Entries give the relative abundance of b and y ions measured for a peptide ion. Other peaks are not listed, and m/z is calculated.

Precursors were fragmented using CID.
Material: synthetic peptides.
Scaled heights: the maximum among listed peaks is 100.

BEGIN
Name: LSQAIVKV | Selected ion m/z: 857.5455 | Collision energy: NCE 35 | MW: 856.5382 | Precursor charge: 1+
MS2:
246.181 ... 3% "y2", 329.182 ... 14% "b3", 345.250 ... 16% "y3", 400.219 ... 75% "b4", 458.334 ... 12% "y4", 513.303 ... 91% "b5", 529.371 ... 11% "y5", 612.372 ... 100% "b6", 657.429 ... 9% "y6", 740.466 ... 19% "b7"
744.461 ... 4% "y7"
END

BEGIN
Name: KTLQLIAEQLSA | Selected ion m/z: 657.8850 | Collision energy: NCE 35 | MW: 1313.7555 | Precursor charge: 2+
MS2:
230.150 ... 1% "b2", 290.171 ... 7% "y3", 343.234 ... 5% "b3", 384.753 ... 1% "b7^2", 418.230 ... 11% "y4", 449.274 ... 2% "b8^2", 471.293 ... 12% "b4", 513.303 ... 29% "b9^2", 547.272 ... 33% "y5", 569.845 ... 66% "b10^2"
584.377 ... 36% "b5", 613.361 ... 86% "b11^2", 618.309 ... 54% "y6", 697.461 ... 100% "b6", 731.393 ... 18% "y7", 768.498 ... 31% "b7", 844.477 ... 14% "y8", 897.540 ... 30% "b8", 972.536 ... 5% "y9", 1025.599 ... 36% "b9"
1085.620 ... 3% "y10", 1138.683 ... 42% "b10"
END

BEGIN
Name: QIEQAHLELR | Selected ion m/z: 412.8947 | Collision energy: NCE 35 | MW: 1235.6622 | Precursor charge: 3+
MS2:
175.119 ... 11% "y1", 209.126 ... 1% "y3^2", 242.150 ... 4% "b2", 265.668 ... 2% "y4^2", 288.203 ... 20% "y2", 334.198 ... 16% "y5^2", 354.177 ... 23% "b6^2", 369.716 ... 100% "y6^2", 371.193 ... 2% "b3", 417.246 ... 5% "y3"
433.746 ... 70% "y7^2", 475.241 ... 4% "b8^2", 498.267 ... 51% "y8^2", 499.251 ... 29% "b4", 530.330 ... 11% "y4", 531.783 ... 6% "b9^2", 554.809 ... 6% "y9^2", 667.389 ... 2% "y5"
END

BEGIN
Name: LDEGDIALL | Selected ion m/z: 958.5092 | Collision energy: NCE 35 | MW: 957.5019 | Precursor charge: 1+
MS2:
415.182 ... 3% "b4", 429.307 ... 1% "y4", 530.209 ... 7% "b5", 601.356 ... 8% "y6", 643.293 ... 20% "b6", 714.330 ... 49% "b7", 730.398 ... 3% "y7", 827.415 ... 100% "b8", 845.425 ... 4% "y8"
END

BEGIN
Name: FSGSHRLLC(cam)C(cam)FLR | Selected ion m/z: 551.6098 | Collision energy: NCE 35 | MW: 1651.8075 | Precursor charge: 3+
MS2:
175.119 ... 2% "y1", 235.108 ... 7% "b2", 288.203 ... 2% "y2", 336.664 ... 2% "b6^2", 378.170 ... 3% "y5^2", 379.161 ... 4% "b4", 393.206 ... 6% "b7^2", 434.712 ... 3% "y6^2", 435.271 ... 6% "y3", 449.748 ... 6% "b8^2"
491.254 ... 3% "y7^2", 516.220 ... 6% "b5", 529.764 ... 15% "b9^2", 569.305 ... 9% "y8^2", 595.302 ... 6% "y4", 609.779 ... 2% "b10^2", 637.834 ... 22% "y9^2", 672.321 ... 3% "b6", 681.350 ... 12% "y10^2", 683.313 ... 4% "b11^2"
709.861 ... 100% "y11^2", 739.855 ... 3% "b12^2", 753.377 ... 57% "y12^2", 755.333 ... 11% "y5", 785.405 ... 2% "b7", 868.417 ... 3% "y6"
END

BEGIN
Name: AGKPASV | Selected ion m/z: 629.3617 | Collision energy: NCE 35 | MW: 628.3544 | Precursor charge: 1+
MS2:
205.118 ... 2% "y2", 257.161 ... 6% "b3", 276.155 ... 2% "y3", 354.214 ... 4% "b4", 373.208 ... 100% "y4", 425.251 ... 24% "b5", 501.303 ... 20% "y5", 512.283 ... 46% "b6", 558.325 ... 3% "y6"
END

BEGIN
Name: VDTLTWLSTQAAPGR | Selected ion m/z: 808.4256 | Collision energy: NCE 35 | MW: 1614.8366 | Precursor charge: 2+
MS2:
329.193 ... 82% "y3", 400.230 ... 30% "y4", 471.267 ... 15% "y5", 530.282 ... 2% "b5", 599.326 ... 5% "y6", 700.374 ... 8% "y7", 701.378 ... 3% "y13^2", 716.361 ... 5% "b6", 787.406 ... 21% "y8", 829.445 ... 8% "b7"
900.490 ... 13% "y9", 916.477 ... 3% "b8", 1017.525 ... 2% "b9", 1086.569 ... 11% "y10", 1145.584 ... 11% "b10", 1187.617 ... 5% "y11", 1216.621 ... 31% "b11", 1287.658 ... 100% "b12"
END

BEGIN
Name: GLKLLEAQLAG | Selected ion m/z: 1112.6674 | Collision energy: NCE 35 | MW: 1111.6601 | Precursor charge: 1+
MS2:
525.376 ... 6% "b5", 654.419 ... 9% "b6", 725.456 ... 15% "b7", 853.514 ... 22% "b8", 942.562 ... 4% "y9", 966.598 ... 81% "b9", 1037.635 ... 100% "b10"
END